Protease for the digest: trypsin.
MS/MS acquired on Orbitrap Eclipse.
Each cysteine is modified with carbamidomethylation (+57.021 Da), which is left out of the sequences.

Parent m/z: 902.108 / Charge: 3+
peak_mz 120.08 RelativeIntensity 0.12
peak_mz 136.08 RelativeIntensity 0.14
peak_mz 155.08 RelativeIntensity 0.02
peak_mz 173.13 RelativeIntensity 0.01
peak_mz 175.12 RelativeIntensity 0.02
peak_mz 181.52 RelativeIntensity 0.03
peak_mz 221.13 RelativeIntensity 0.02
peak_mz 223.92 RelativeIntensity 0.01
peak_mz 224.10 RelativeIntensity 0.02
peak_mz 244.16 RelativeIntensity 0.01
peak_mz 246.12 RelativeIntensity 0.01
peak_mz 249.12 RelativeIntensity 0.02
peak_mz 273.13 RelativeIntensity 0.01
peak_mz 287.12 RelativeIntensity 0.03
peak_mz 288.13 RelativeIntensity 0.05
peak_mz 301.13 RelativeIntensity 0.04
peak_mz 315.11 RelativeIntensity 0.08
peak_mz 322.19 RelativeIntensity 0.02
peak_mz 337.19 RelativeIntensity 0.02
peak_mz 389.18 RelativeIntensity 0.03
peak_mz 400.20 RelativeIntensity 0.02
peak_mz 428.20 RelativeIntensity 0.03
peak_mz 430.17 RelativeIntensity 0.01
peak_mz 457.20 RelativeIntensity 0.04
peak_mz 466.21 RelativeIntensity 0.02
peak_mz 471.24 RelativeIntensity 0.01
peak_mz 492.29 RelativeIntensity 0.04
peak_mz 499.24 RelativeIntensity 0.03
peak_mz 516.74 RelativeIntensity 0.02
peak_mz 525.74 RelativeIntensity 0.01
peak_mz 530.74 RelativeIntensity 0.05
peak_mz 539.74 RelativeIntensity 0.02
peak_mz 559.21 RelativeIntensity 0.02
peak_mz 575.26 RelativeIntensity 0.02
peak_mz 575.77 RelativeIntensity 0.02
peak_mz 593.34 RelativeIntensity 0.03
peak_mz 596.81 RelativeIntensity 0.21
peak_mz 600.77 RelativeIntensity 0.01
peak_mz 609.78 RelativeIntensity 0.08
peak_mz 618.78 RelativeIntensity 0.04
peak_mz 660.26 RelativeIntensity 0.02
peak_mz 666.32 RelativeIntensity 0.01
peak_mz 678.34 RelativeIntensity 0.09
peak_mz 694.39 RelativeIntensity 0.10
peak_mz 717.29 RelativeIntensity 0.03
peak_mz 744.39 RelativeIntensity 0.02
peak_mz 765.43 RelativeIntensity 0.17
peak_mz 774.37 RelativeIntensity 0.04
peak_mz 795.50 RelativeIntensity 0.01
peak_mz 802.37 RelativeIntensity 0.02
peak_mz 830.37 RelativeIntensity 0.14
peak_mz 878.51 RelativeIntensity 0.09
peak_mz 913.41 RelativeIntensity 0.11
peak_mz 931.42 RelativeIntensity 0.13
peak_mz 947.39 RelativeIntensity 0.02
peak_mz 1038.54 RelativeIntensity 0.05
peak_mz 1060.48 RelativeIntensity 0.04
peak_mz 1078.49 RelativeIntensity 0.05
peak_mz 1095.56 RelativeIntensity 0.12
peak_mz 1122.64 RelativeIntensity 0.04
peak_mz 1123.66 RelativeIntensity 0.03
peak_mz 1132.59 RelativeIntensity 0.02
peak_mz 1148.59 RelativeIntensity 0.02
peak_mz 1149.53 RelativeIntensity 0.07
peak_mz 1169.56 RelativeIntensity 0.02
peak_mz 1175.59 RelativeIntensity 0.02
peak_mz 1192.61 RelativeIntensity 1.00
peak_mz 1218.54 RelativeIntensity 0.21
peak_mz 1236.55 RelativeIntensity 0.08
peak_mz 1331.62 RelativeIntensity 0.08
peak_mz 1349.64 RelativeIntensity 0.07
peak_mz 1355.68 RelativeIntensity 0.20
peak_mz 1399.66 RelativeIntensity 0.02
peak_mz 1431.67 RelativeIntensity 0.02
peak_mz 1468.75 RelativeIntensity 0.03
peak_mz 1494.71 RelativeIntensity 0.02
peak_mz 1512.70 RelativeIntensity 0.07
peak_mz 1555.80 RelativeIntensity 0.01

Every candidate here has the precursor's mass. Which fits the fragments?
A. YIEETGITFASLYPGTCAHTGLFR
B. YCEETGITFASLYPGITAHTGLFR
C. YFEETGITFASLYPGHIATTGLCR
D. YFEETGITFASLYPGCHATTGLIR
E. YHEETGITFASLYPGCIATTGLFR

Best fit: E
Matched b and y ion counts: 4 for A, 4 for B, 1 for C, 1 for D and 31 for E.

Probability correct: 99%
Interpreted peaks:
* 120.08 = immonium F
* 136.08 = immonium Y
* 155.08 = internal PG
* 175.12 = y1
* 221.13 = internal TF-CO
* 249.12 = internal TF
* 273.13 = a2
* 301.13 = b2
* 315.11 = internal PGC
* 322.19 = y2
* 428.20 = internal PGCI
* 430.17 = b3
* 457.20 = b8-H2O²⁺
* 466.21 = b8²⁺
* 492.29 = y4
* 499.24 = internal PGCIA
* 530.74 = b9-H2O²⁺
* 539.74 = b9²⁺
* 559.21 = b4
* 575.26 = b10²⁺
* 593.34 = y5
* 596.81 = y11²⁺
* 609.78 = b11-H2O²⁺
* 618.78 = b11²⁺
* 660.26 = b5
* 666.32 = b12-H2O²⁺
* 678.34 = y12²⁺
* 694.39 = y6
* 717.29 = b6
* 765.43 = y7
* 802.37 = a7
* 830.37 = b7
* 878.51 = y8
* 913.41 = b8-H2O
* 931.42 = b8
* 1038.54 = y9
* 1060.48 = b9-H2O
* 1078.49 = b9
* 1095.56 = y10
* 1149.53 = b10
* 1175.59 = y11-NH3
* 1192.61 = y11
* 1218.54 = b11-H2O
* 1236.55 = b11
* 1331.62 = b12-H2O
* 1349.64 = b12
* 1355.68 = y12
* 1468.75 = y13
* 1512.70 = b13
* 1555.80 = y14